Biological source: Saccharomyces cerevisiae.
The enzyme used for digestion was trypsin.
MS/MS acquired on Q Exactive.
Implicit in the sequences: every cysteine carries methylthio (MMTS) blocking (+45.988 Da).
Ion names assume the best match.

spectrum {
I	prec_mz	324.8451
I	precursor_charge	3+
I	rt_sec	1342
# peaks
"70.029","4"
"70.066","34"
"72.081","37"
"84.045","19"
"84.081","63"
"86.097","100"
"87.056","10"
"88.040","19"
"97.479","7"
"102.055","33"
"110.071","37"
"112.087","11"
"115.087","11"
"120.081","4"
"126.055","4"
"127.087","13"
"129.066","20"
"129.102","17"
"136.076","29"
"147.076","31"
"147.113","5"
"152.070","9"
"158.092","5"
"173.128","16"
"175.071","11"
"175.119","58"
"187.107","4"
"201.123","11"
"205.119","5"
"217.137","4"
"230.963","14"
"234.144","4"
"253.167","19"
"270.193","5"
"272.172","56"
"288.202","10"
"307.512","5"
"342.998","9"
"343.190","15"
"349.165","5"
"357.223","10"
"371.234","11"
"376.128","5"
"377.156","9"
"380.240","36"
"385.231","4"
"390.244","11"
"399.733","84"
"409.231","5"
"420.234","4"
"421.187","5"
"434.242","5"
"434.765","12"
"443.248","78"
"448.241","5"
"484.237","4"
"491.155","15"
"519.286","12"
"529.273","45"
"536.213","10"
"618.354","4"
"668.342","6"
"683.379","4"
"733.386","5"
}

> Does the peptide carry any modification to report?
No.

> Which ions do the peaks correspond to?
imm P 70.066
imm E-H2O 84.045
imm L/I 86.097
imm E 102.055
imm R-NH3 112.087
a2 147.076
y1-NH3 158.092
internal SL-CO 173.128
b2 175.071
y1 175.119
internal SL 201.123
internal LR 270.193
y5 2+ 343.190
internal SLR 357.223
y6 2+ 399.733
y7-H2O 2+ 434.242
y7 2+ 443.248
y4 529.273
y5-NH3 668.342

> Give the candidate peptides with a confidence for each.
SSLRPQER
Confidence: 99%
Alternatives: nothing close

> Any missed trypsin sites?
Count: 0.

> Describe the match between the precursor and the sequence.
Theoretical m/z = 324.8456, thus error = -1.4 ppm.

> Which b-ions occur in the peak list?
b2.

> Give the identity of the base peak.
m/z: 86.097 | Ion: imm L/I | Description: the immonium ion of leucine or isoleucine